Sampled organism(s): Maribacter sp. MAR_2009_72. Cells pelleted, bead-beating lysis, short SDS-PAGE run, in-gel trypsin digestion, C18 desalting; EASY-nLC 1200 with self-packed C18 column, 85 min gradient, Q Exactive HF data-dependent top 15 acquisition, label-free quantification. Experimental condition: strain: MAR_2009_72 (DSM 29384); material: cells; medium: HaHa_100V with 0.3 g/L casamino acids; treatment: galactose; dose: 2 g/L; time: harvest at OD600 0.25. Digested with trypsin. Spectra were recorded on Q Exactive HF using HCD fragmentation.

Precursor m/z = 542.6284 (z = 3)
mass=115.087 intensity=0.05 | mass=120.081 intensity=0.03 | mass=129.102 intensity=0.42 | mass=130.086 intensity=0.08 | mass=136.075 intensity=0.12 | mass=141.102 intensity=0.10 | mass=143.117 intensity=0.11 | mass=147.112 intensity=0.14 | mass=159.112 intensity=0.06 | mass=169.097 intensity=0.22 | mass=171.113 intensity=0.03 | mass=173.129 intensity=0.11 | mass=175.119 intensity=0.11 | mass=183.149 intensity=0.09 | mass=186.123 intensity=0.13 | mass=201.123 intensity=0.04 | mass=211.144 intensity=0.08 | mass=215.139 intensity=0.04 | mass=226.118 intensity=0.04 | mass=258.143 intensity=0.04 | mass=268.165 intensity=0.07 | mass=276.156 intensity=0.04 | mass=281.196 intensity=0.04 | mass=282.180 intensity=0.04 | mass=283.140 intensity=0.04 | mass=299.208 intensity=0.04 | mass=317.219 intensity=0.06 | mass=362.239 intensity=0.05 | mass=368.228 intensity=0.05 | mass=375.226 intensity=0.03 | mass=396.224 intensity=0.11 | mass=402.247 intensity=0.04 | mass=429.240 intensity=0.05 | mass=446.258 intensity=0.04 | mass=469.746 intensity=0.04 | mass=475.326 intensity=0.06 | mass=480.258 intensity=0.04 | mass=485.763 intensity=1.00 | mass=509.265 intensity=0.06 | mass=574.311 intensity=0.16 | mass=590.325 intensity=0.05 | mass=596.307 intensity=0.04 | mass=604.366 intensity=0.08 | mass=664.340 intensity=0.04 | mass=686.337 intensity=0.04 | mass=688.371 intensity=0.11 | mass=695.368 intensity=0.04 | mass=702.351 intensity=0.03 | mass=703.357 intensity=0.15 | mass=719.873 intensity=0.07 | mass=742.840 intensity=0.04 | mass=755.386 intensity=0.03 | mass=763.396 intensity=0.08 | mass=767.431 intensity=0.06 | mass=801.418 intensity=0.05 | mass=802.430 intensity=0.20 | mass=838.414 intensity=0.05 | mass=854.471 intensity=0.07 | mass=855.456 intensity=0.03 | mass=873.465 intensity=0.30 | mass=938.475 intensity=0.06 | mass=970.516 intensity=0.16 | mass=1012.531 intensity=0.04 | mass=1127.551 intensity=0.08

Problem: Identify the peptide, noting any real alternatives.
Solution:
  GKITVDGTSYELSKK (secure)

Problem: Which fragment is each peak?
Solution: 129.102 y1-H2O | 169.097 b2-NH3 | 147.112 y1 | 186.123 b2 | 136.075 immonium Y | 141.102 b3-H2O²⁺ | 1127.551 y10 | 130.086 y1-NH3 | 604.366 y5 | 938.475 y8-NH3 | 767.431 y6 | 475.326 y4 | 362.239 y3 | 281.196 b3-H2O | 299.208 b3 | 664.340 y12²⁺ | 282.180 b3-NH3 | 1012.531 y9 | 469.746 y8-NH3²⁺ | 755.386 b8-NH3
Apparently also in the isolation window: IPAVQEAVEK [z=2] - 211.144 b2 | 276.156 y2 | 375.226 y3 | 446.258 y4 | 703.357 y6 | 802.430 y7 | 873.465 y8 | 970.516 y9